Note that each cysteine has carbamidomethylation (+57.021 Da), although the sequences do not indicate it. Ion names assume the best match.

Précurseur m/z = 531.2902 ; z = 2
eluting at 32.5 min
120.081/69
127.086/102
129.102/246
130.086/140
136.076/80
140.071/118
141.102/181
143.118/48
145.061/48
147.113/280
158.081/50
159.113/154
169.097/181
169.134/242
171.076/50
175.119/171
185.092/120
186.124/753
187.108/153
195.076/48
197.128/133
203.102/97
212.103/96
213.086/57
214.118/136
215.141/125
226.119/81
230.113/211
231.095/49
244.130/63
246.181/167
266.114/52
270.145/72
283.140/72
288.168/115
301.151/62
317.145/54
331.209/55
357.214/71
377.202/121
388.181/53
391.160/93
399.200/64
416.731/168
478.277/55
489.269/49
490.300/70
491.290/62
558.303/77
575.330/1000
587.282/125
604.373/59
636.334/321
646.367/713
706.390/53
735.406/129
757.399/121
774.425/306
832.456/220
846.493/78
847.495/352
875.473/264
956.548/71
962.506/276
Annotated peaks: 175.119 y1 +R, 331.209 y3 +GV, 478.277 y4 +F, 575.330 y5 +P, 288.168 y5^2, 646.367 y6 +A, 774.425 y7 +Q, 875.473 y8 +T, 962.506 y9 +S, 187.108 b2 +VS, 558.303 y5-17, 757.399 y7-17, 169.097 b2-18, 270.145 b3-18, 159.113 a2, 283.140 TQA-18 internal, 301.151 TQA internal, 317.145 STQ internal, 388.181 STQA internal, 120.081 imm. F
Leading candidate: VSTQAPFGVR (0.99)
Elemental formula: C47H76N14O14
Calculated monoisotopic mass: 1060.5665 Da
Backbone bonds with an ion: 8 of 9
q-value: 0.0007
Measured neutral mass: 1060.566 Da

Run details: Recorded for this sample: organism: Metallosphaera javensis and Candidatus Micrarchaeota ARM-1; material: whole cells; treatment: co-culture with symbiont ARM-1. Proteins were proteolysed with trypsin. Precursors were fragmented using HCD; instrument: Orbitrap Exploris 480.